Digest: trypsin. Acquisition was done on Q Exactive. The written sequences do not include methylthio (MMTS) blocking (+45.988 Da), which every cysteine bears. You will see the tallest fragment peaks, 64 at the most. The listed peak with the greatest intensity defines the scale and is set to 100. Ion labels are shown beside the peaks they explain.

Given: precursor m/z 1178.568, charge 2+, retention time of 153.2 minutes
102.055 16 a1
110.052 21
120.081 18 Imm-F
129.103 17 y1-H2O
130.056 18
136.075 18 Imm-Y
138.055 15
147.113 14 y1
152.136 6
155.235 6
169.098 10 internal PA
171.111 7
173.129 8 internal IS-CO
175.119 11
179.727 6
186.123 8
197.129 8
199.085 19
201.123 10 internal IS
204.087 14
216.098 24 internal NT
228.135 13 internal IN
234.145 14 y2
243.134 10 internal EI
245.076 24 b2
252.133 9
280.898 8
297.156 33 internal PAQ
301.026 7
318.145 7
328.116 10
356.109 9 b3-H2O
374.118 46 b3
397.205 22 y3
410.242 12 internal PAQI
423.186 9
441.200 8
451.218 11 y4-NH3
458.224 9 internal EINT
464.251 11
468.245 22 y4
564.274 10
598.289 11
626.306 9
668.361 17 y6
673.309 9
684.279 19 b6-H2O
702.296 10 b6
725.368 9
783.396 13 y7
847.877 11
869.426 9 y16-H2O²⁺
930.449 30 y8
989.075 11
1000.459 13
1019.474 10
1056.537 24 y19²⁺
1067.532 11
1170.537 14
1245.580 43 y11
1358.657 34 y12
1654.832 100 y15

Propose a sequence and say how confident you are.
1. EDEINTPAQISEVFDSIAYSK (near certain)

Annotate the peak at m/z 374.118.
m/z 374.118: b3, the first 3 residues (EDE), charge 1+.

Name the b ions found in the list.
b2, b3 and b6.